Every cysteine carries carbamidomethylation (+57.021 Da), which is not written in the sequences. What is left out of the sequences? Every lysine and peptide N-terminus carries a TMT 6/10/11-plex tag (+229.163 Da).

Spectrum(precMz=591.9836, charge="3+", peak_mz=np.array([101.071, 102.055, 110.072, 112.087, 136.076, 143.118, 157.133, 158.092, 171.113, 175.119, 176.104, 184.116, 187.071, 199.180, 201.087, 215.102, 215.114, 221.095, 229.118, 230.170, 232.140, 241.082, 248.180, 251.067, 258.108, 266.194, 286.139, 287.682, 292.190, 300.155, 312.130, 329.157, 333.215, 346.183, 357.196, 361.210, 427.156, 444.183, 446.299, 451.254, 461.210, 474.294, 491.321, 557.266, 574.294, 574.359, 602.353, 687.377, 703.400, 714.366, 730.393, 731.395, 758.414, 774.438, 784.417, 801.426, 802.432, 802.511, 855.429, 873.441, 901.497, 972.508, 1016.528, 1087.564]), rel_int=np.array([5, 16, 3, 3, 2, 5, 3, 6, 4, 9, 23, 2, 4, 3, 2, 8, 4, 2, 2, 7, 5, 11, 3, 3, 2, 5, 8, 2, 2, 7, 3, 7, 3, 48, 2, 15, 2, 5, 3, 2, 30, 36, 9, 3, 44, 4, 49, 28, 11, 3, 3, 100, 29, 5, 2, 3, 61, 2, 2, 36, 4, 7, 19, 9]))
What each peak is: 101.07 (imm(Q)), 102.06 (imm(E)), 112.09 (imm(R-NH3)), 143.12 (internal-AV-CO), 158.09 (y1-NH3), 171.11 (internal-AV), 175.12 (y1), 187.07 (internal-DA), 201.09 (internal-EA), 215.10 (internal-VD), 215.11 (y2-NH3), 229.12 (internal-ID), 230.17 (intact tag), 232.14 (y2), 258.11 (internal-QE), 286.14 (internal-AVD), 300.16 (internal-EAV), 329.16 (y3-NH3), 333.22 (a1), 346.18 (y3), 361.21 (b1), 444.18 (y4-NH3), 446.30 (a2), 461.21 (y4), 474.29 (b2), 557.27 (y5-NH3), 574.29 (y5), 574.36 (a3), 602.35 (b3), 687.38 (y6), 703.40 (a4), 714.37 (b4-NH3), 731.40 (b4), 758.41 (y7), 774.44 (a5), 784.42 (b5-H2O), 802.43 (b5), 855.43 (y8-H2O), 873.44 (y8), 901.50 (b6), 972.51 (y9), 1016.53 (b7), 1087.56 (b8)
Candidates, best first: {"MLQEAVDALIDNGR": "high, 99%"}
Chemical formula: C72[13C]4H129N20[15N]O25S | Precursor mass error: -0.2 ppm | Share of listed intensity explained: 88% | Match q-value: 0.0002 | Stretches of unproven order: none

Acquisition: Species sampled: Staphylococcus aureus. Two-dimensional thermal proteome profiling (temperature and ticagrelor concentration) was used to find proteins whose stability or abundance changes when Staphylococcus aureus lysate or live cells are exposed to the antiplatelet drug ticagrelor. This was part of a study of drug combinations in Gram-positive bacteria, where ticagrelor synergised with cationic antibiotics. Recorded for this sample: tmt mix: ticagrelor doses and temperatures (2D thermal proteome profiling). Cleaved with trypsin. The data come from Q Exactive.